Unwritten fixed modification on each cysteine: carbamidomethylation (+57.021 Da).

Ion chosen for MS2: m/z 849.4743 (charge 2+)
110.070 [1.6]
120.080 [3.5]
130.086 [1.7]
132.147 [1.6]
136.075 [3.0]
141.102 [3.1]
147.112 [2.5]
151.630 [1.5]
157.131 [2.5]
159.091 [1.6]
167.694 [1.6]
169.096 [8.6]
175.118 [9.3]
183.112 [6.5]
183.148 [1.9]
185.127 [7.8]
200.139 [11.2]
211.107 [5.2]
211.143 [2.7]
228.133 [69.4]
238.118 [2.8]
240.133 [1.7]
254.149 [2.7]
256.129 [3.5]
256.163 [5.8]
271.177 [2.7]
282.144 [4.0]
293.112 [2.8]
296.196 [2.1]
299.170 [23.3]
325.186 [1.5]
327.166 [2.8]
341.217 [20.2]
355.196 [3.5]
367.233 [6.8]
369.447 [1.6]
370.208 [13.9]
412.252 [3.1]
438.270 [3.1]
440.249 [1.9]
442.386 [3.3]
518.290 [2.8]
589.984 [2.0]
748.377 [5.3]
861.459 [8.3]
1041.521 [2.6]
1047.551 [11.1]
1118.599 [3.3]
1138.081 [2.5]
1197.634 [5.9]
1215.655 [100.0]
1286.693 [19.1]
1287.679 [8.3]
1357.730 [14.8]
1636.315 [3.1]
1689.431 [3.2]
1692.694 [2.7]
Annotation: 175.118 (y1), 518.290 (y4), 748.377 (y6), 861.459 (y7), 1047.551 (y9), 1118.599 (y10), 1215.655 (y11), 1286.693 (y12), 1357.730 (y13), 228.133 (b2), 341.217 (b3), 412.252 (b4), 1197.634 (y11-H2O), 211.107 (b2-NH3), 200.139 (a2), 141.102 (AP-CO internal), 157.131 (LA-CO internal), 169.096 (AP internal), 185.127 (LA internal), 238.118 (PAS-H2O internal), 240.133 (AAP internal), 256.129 (PAS internal), 256.163 (LAA internal), 299.170 (NLA internal), 327.166 (APAS internal), 355.196 (PASV internal), 370.208 (NLAA internal)
Top hit: INLAAPASVITETLER
Assignment confidence: confident, 99%
Modified residues: none; Explained intensity: 81%; Cleavages seen: 10 of 15; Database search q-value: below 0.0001; Residues the ladder does not order: I1-N2, S8-V9, T11-E12, T13-E15

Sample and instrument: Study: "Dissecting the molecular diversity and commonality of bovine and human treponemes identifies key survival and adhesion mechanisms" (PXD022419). The digestion used trypsin. Mass spectrometer: Q Exactive.